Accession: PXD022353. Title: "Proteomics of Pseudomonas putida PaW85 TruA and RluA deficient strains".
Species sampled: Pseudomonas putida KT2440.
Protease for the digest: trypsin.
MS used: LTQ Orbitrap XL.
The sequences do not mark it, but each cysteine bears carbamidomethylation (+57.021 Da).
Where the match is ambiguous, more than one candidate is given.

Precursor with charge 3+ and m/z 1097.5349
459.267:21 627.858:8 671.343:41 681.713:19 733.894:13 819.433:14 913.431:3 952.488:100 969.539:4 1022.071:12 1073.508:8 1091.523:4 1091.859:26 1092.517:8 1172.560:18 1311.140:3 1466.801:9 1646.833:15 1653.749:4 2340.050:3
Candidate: FDRDLKDSAVFDEDGNPDLTAGLKPDGIGGR
Match probability: 0.60
Other possibilities: none close
Fragment annotation:
459.267 y(5)
627.858 y(13)(2+)
671.343 y(7)
733.894 y(15)(2+)
819.433 y(17)(2+)
969.539 y(10)
1091.523 prec-H2O(3+)
1091.859 prec-NH3(3+)
1466.801 y(15)
1653.749 b(14)